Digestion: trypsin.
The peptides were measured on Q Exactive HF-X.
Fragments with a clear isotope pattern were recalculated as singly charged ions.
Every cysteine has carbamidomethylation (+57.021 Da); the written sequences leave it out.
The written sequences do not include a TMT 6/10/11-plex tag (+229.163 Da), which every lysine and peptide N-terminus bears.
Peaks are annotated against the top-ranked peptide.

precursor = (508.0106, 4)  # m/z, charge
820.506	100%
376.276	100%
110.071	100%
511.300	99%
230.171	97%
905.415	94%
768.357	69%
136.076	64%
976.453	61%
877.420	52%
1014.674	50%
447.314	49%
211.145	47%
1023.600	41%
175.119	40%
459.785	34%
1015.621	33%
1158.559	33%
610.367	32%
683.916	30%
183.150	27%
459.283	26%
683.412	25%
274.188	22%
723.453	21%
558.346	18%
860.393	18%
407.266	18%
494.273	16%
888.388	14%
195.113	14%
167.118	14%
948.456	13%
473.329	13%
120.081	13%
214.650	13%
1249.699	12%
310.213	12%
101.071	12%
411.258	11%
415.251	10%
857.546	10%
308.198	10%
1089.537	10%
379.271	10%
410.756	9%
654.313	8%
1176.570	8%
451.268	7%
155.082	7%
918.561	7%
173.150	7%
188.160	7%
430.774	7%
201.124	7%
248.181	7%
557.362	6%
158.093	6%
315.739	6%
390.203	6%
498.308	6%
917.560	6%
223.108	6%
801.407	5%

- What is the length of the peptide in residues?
  Residue count: 13.

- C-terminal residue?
  Lysine, symbol K.

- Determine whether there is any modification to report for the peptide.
  No modification to report.

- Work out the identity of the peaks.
  y1 at 376.276, immonium H at 110.071, whole tag at 230.171, b5 at 905.415, b4 at 768.357, immonium Y at 136.076, b6 at 976.453, a5 at 877.420, y2 at 447.314, b8-H2O at 1158.559, y3-NH3 at 558.346, b5-NH3 at 888.388, a6 at 948.456, immonium Q at 101.071, b7 at 1089.537, b3 at 654.313, b8 at 1176.570, y3-H2O at 557.362, b1 at 390.203

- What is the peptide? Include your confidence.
  #1 CYTNHALSYDQAK | 99%

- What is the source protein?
  Nuclease EXOG, mitochondrial (EXOG, Q9Y2C4), residues 76 to 88.

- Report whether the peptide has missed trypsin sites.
  There are none.

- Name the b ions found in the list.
  b1, b3, b4, b5, b6, b7 and b8.

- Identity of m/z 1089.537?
  The signal at m/z 1089.537 is annotated b7: the first 7 residues (CYTNHAL), charge 1+.